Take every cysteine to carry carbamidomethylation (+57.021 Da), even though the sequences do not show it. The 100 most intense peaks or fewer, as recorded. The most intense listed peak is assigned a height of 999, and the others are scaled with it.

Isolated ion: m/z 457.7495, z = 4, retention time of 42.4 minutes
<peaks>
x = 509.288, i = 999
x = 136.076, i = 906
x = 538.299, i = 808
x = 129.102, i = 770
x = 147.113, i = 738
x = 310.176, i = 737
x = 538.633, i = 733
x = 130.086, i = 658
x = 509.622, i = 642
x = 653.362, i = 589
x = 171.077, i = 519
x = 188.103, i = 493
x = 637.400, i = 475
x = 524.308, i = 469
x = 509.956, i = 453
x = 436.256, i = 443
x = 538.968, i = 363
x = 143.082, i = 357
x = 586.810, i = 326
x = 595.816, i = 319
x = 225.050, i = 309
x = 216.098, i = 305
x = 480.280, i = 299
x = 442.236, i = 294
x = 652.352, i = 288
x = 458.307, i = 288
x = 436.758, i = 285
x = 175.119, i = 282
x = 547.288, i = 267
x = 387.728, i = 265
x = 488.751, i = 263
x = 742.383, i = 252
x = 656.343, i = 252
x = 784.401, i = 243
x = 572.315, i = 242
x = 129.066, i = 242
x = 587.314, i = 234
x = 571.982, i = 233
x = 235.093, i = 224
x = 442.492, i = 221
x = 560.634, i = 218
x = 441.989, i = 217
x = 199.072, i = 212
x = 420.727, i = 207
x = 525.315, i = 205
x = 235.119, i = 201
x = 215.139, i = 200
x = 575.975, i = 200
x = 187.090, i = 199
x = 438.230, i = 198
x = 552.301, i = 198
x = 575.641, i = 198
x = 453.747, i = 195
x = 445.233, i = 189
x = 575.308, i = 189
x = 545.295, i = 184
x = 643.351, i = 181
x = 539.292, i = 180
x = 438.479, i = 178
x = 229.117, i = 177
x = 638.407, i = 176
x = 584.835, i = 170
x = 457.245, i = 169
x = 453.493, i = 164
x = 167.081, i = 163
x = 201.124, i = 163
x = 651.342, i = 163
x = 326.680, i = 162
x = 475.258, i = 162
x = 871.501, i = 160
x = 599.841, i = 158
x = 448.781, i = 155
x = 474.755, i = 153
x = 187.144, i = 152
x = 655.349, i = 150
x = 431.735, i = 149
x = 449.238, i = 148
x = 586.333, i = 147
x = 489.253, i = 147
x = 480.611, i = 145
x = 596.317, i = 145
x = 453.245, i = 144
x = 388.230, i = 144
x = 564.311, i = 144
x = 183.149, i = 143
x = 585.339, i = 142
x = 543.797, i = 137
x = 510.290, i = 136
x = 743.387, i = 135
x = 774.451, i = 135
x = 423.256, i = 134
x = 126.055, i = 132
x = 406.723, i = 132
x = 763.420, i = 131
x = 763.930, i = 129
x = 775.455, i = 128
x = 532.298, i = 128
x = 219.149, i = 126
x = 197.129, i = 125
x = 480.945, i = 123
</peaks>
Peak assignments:
129.102 → y1-H2O
130.086 → y1-NH3
136.076 → immonium Y
147.113 → y1
188.103 → a2
199.072 → b2-NH3
216.098 → b2
310.176 → y2
387.728 → y6++
388.230 → y6++ M+1
423.256 → y3
436.256 → y7++
436.758 → y7++ M+1
453.245 → parent-H2O++++
453.493 → parent-NH3++++
453.747 → parent-NH3++++ M+1
480.280 → y12+++
480.611 → y12+++ M+1
480.945 → y12+++ M+2
509.288 → y13+++
509.622 → y13+++ M+1
509.956 → y13+++ M+2
510.290 → y13+++ M+3
524.308 → y4
525.315 → y4 M+1
538.299 → y14+++
538.633 → y14+++ M+1
538.968 → y14+++ M+2
571.982 → y15+++
572.315 → y15+++ M+1
584.835 → y10++
585.339 → y10++ M+1
637.400 → y5
638.407 → y5 M+1
763.420 → y13++
774.451 → y6
775.455 → y6 M+1
871.501 → y7
Match: NTSSNRPLSPHLTIYK [very high, 99%]
PTMs: none
Molecular formula: C80H130N24O25
Calculated mass: 1826.9639 Da
Mass error: +2.7 ppm
Matched intensity: 52%
Cleavages seen: 12 of 15
Protein's organism: Mus musculus
Stretches of unproven order: N5-R6, P7-S9

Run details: The sample under study is from Mus musculus. Experimental condition: material: brain tryptic digest; dose: 100 ng peptide injected. Peptides were generated by digestion with trypsin. Spectra were recorded on Q Exactive using HCD fragmentation.